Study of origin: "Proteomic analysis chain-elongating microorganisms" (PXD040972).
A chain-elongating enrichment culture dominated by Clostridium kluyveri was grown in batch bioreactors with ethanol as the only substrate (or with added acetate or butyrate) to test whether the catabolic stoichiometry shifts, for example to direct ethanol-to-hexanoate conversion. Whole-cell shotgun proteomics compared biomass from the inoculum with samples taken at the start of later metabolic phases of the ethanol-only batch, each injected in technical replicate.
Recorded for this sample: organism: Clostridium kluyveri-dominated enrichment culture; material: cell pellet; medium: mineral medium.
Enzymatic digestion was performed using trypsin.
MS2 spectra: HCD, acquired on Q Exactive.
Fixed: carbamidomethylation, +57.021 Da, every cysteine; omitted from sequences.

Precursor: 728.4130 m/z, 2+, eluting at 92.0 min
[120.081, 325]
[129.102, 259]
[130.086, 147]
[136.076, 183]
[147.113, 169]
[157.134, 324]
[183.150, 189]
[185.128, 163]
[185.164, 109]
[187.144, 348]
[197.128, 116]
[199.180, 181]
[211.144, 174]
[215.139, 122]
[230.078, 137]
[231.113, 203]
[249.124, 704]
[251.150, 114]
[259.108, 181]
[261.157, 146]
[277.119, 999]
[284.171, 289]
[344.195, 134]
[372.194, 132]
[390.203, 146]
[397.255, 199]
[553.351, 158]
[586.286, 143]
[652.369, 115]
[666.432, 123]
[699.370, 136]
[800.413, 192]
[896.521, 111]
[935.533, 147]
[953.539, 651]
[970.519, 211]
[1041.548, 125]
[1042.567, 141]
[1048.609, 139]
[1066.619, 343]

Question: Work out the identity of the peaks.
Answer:
* 147.113 = y1+ +K
* 284.171 = y2+ +H
* 397.255 = y3+ +L
* 553.351 = y5+ +GV
* 666.432 = y6+ +I
* 896.521 = y8+ +TE
* 953.539 = y9+ +G
* 1066.619 = y10+ +I
* 277.119 = b2+ +EF
* 390.203 = b3+ +I
* 129.102 = y1-H2O+
* 130.086 = y1-NH3+
* 935.533 = y9-H2O+
* 1048.609 = y10-H2O+
* 259.108 = b2-H2O+
* 372.194 = b3-H2O+
* 249.124 = a2+
* 251.150 = int(LH)
* 120.081 = Imm-F

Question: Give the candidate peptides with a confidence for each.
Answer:
- EFIIGTEIGVLHK (0.99)

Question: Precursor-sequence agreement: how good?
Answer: Error -1.3 ppm vs. calculated m/z 728.4139.

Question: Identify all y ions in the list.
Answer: y1, y2, y3, y5, y6, y8, y9 and y10.

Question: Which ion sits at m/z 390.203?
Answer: The signal at m/z 390.203 is annotated b3+: the first 3 residues (EFI), charge 1+.